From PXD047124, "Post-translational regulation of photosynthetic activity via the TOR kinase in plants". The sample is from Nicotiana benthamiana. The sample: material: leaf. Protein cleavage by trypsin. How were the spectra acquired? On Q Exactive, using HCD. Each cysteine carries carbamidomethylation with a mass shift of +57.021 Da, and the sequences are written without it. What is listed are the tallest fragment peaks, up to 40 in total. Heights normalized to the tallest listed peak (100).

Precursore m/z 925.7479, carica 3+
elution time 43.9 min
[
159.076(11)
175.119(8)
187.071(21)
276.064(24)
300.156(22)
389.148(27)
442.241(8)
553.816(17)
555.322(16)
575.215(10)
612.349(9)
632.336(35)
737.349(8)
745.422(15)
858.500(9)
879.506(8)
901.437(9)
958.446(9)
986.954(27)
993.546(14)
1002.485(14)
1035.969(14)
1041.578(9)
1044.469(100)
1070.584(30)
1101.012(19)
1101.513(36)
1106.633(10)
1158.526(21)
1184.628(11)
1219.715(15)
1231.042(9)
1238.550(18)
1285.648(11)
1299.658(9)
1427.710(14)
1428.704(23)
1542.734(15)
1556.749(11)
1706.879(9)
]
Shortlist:
1. GEICDIN[Deamidated]GNCVDAAEDEFFRLTTK [99%]
PTMs: deamidation on N7
Theoretical neutral mass: 2774.2164 Da
Error: +2.0 ppm
From protein: F-ATPase gamma subunit (LOC104212794, A0A1U7VDR1)
Residues: 250-273
Observed mass: 2774.222 Da
Residues the ladder does not order: G1-E2, C10-V11, E15-D16, E17-K24
Labelled peaks: 1041.58: y8, 1285.65: y10, 1427.71: y12, 1542.73: y13, 901.44: y15++, 958.45: y16++, 986.95: y17++, 1044.47: y18++, 1101.01: y19++, 1158.53: y20++, 1238.55: y21++, 187.07: b2, 300.16: b3, 575.22: b5, 1035.97: y18-NH3++, 159.08: a2, 276.06: int CD, 389.15: int ICD, 1101.51: y19++ M+1, 1428.70: y12 M+1